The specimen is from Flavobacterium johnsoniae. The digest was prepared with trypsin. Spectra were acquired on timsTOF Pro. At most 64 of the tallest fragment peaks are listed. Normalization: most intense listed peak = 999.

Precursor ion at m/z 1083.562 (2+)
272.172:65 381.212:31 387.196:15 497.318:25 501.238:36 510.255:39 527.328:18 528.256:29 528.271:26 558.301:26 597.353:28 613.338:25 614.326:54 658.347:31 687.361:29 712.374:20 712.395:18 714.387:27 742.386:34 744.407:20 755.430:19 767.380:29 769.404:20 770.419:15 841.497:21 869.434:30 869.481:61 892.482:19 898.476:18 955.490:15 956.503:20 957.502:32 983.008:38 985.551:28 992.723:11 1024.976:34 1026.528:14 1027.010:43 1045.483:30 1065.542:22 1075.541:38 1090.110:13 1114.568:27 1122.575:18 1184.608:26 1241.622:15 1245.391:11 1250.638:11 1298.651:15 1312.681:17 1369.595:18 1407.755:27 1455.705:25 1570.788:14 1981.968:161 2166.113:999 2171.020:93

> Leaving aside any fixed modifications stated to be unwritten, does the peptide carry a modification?
No, there is none to report.

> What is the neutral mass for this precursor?
Taking the proton mass 1.00728 off the m/z and then multiplying by 2 gives 2165.109 Da.

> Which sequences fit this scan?
IAPLTTDGVNASAGGVQINDPR
Estimated confidence: 99%

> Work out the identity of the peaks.
p at 2166.11; y20 at 1981.97; y2 at 272.17; y5 at 614.33; y21++ at 1027.01; y4 at 501.24; y6 at 742.39; b6 at 597.35; y12 at 1184.61; b8 at 769.40; b12-H2O at 1122.58; b7 at 712.40; y8 at 898.48; y13 at 1298.65; y3 at 387.20; y9 at 955.49; y10 at 1026.53; b14-H2O at 1250.64

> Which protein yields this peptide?
Starch-binding associating with outer membrane (SAMN05444388_102377, A0A1M5J402), residues 439 to 460.